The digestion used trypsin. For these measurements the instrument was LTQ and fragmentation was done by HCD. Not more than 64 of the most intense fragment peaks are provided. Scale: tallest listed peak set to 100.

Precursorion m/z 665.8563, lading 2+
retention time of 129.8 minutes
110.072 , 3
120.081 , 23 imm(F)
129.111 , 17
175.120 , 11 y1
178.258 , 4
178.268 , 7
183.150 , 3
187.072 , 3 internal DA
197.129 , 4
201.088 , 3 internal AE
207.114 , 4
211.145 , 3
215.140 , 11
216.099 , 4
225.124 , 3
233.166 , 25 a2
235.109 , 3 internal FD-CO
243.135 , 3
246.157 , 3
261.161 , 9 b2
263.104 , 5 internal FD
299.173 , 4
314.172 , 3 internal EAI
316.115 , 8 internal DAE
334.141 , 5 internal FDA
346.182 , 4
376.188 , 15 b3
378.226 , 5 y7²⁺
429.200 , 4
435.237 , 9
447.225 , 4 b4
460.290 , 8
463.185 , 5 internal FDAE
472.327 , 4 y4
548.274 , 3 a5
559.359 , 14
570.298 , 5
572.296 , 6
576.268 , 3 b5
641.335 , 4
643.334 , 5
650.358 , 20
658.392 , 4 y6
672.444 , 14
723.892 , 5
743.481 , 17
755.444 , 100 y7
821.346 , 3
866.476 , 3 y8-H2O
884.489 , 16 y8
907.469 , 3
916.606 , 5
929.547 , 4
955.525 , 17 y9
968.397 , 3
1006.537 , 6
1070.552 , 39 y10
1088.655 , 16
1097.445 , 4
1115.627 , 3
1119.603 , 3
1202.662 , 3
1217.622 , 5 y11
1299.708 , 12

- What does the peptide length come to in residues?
  A total of 12 residues.

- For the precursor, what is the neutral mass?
  1329.698 Da, where the mass equals 2 times (m/z − 1.00728).

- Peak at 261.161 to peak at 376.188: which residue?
  The step is 115.027; aspartate (D) has residue mass 115.027 and matches it.

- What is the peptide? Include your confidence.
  {"LFDAEPGEAILR": "99%"}

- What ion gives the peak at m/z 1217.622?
  The signal at m/z 1217.622 corresponds to y11, namely the last 11 residues (FDAEPGEAILR), charge 1+.

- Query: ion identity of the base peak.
  m/z 755.444: y7, the last 7 residues (PGEAILR), charge 1+.

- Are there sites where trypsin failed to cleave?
  It has none.

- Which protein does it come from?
  beta-mannosidase (manB3, Q2K2Z5), residues 79 to 90.